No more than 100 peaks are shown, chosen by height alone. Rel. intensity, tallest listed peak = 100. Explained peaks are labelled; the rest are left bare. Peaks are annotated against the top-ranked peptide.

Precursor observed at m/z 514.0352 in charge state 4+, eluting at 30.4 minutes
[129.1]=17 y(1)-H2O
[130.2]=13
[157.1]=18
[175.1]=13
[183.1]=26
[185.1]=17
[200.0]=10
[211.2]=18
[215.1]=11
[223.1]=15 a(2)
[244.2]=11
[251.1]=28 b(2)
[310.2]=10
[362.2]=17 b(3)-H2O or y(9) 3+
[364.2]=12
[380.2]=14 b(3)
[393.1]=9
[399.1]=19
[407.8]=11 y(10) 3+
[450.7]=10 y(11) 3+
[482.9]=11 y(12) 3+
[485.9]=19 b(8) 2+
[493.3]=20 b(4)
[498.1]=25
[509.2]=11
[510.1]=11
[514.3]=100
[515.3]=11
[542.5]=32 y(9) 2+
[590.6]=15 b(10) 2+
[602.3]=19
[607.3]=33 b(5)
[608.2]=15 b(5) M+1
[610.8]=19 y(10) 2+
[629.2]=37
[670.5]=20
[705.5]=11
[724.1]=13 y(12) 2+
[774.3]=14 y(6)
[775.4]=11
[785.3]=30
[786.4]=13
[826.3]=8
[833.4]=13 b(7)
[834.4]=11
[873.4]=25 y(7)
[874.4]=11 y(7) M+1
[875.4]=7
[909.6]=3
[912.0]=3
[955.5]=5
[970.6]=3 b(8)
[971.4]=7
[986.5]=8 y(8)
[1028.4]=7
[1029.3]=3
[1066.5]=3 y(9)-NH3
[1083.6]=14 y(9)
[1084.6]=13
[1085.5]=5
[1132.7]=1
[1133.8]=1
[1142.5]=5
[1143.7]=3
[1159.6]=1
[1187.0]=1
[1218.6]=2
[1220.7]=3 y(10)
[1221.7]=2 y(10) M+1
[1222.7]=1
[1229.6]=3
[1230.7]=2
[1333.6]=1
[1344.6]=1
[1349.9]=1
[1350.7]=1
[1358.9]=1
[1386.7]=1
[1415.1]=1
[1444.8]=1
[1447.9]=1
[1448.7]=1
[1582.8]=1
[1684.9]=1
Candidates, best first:
1. HLEINPEHPIVETLRQK, 0.99
Precursor mass error: +0.0 ppm
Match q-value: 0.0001
Precursor neutral mass: 2052.112 Da

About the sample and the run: The biological material was derived from Xenopus laevis. The sample: material: egg extract; extract: biotinylated H3.3 N-terminal tail peptide pull-down, streptavidin beads. Proteins were digested with trypsin. Measured on Orbitrap Fusion (HCD). Fragment masses are of low resolution, good to about 0.5 m/z.